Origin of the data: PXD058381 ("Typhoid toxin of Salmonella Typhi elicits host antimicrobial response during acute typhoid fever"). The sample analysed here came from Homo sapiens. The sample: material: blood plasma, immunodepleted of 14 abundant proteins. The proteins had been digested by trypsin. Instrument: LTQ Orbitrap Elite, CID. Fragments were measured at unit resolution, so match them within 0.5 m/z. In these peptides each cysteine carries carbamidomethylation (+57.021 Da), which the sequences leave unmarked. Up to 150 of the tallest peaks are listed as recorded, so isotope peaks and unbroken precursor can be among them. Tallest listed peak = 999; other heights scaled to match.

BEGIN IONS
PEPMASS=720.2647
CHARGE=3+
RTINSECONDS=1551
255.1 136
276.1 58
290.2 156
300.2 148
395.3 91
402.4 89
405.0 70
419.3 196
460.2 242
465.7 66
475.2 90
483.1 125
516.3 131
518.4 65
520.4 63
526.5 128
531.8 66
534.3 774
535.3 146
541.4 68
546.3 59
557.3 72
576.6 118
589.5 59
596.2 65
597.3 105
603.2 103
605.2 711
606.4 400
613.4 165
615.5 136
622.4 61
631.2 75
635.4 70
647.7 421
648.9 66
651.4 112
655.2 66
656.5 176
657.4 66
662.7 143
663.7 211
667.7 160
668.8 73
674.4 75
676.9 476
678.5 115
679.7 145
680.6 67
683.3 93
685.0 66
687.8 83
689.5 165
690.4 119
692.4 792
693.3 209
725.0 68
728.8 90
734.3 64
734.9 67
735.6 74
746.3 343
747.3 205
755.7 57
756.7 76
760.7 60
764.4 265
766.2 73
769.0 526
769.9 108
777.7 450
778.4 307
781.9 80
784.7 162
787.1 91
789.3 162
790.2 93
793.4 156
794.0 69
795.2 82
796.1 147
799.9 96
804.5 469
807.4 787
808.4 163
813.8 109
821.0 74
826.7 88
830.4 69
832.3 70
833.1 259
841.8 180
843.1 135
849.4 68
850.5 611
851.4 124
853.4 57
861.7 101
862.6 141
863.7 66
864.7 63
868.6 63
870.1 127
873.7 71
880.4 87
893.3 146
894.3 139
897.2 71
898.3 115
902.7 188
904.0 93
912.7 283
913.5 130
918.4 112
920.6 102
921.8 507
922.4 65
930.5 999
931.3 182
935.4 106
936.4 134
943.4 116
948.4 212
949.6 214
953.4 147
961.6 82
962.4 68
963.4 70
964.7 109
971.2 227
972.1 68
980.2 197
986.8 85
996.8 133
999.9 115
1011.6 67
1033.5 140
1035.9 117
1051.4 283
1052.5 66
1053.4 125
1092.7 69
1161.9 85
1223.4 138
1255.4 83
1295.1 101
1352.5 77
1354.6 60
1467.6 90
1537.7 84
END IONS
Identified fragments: 290.2 y2 +DR | 419.3 y3 +E | 534.3 y4 +D | 605.2 y5 +A | 692.4 y6 +S | 807.4 y7 +D | 936.4 y8 +E | 1051.4 y9 +D | 526.5 y9^2 | 663.7 y11^2 +DC | 793.4 y14^2 +GDS | 850.5 y15^2 +N | 930.5 y16^2 +C | 300.2 b3 +SLV | 460.2 b4 +C | 631.2 b6 +NG | 746.3 b7 +D | 948.4 b9 +SD | 1223.4 b11 +CD | 1352.5 b12 +E | 676.9 b12^2 | 1467.6 b13 +D | 734.3 b13^2 | 777.7 b14^2 +S | 935.4 b17^2 +ADE | 516.3 y4-H2O | 674.4 y6-H2O | 789.3 y7-H2O | 918.4 y8-H2O | 557.3 b5-NH3 | 465.7 b9-H2O^2 | 769.0 b14-H2O^2 | 804.5 b15-H2O^2 | 535.3 y4 iso1 | 693.3 y6 iso1 | 747.3 b7 iso1 | 790.2 y7-H2O iso1 | 808.4 y7 iso1 | 1052.5 y9 iso1
Match: SLVCNGDSDCDEDSADEDR
Reliability: secure, 99%
Lower-ranked matches: none close
PTMs: only the fixed ones | Chemical formula: C79H123N25O42S2 | Monoisotopic mass: 2157.7699 Da | Mass error: +1.1 ppm | Share of listed intensity explained: 46% | Bond coverage: 15 of 18 | Source protein: Complement component C7 (C7, P10643) | Order not fixed by the main ion series: S1-V3, D18-R19